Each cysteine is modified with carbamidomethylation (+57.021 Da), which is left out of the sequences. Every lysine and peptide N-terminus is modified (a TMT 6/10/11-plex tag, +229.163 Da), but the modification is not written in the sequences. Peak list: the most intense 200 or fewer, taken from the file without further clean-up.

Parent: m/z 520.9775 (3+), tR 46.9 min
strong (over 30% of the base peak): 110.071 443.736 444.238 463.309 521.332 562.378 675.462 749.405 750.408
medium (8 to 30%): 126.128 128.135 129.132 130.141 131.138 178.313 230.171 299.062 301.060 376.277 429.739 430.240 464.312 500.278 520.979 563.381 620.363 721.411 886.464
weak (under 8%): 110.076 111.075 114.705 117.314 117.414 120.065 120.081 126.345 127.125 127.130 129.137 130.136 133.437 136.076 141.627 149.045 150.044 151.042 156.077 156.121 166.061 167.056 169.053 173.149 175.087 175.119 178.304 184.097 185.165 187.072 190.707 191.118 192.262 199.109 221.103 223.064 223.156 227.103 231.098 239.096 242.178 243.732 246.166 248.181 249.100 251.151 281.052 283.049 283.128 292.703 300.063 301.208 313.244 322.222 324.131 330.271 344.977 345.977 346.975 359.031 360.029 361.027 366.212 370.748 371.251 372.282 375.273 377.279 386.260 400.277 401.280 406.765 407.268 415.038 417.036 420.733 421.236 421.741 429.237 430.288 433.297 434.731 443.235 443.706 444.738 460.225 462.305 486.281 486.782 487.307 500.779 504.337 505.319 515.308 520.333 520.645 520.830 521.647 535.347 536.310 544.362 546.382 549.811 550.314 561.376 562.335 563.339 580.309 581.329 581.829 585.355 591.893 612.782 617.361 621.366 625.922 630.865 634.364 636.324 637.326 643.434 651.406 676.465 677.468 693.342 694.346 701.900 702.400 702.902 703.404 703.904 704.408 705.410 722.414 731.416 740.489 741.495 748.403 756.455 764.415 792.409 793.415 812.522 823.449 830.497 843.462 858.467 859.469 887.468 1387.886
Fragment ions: y1+ = 376.277 | y2+ = 463.309 | y3+ = 562.378 | y4+ = 675.462 | y5+ = 812.522 | y5++ = 406.765 | y8++ = 581.329 | y9++ = 630.865 | b1+ = 301.208 | b2+ = 400.277 | b3+ = 563.339 | b4+ = 620.363 | b5+ = 749.405 | b6+ = 886.464 | b6++ = 443.736 | b7++ = 500.278 | b8++ = 549.811 | y2-H2O++ = 223.156 | y3-H2O+ = 544.362 | b6-H2O++ = 434.731 | a2+ = 372.282 | a3+ = 535.347 | a5+ = 721.411 | a6+ = 858.467 | precursor-NH3+++ = 515.308 | precursor+++ = 520.979 | internal-GE = 187.072 | internal-HL = 251.151 | internal-GEH = 324.131 | imm(H) = 110.071 | imm(Y) = 136.076 | intact tag = 230.171 | tag reporter = 126.128 | tag reporter = 127.125 | tag reporter = 127.130 | tag reporter = 128.135 | tag reporter = 129.132 | tag reporter = 129.137 | tag reporter = 130.136 | tag reporter = 130.141 | tag reporter = 131.138 | imm(H) M+1 = 111.075 | y1+ M+1 = 377.279 | b2+ M+1 = 401.280 | y5++ M+1 = 407.268 | b6++ M+1 = 444.238 | b6++ M+2 = 444.738 | y2+ M+1 = 464.312 | b7++ M+1 = 500.779 | b8++ M+1 = 550.314 | y3+ M+1 = 563.381 | y8++ M+1 = 581.829 | b4+ M+1 = 621.366 | y4+ M+1 = 676.465 | y4+ M+2 = 677.468 | a5+ M+1 = 722.414 | b5+ M+1 = 750.408 | a6+ M+1 = 859.469 | b6+ M+1 = 887.468
Interpretation: AVYGEHLVSK
Confidence: 99%
Molecular formula: C66[13C]8H119N15[15N]2O19
Matched intensity: 69%
Bonds covered: 9 of 9
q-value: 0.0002
Observed mass: 1559.911 Da
Residues whose order the peaks leave open: none

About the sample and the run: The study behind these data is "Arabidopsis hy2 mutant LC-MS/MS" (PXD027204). The biological material was derived from Arabidopsis thaliana. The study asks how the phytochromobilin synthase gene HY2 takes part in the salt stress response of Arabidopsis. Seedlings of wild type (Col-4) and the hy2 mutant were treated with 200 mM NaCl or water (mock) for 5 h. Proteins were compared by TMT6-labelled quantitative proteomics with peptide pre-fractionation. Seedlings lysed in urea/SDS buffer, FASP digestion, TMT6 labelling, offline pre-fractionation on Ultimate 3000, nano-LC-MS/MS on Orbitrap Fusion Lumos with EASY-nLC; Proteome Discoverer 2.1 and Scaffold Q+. The sample: strain: Col-4; material: seedlings; genotype: wild type; medium: half-strength Murashige and Skoog, 1% sucrose, agar; fraction: 5. The digesting enzyme was trypsin. Recorded with HCD fragmentation (instrument: Orbitrap Fusion Lumos).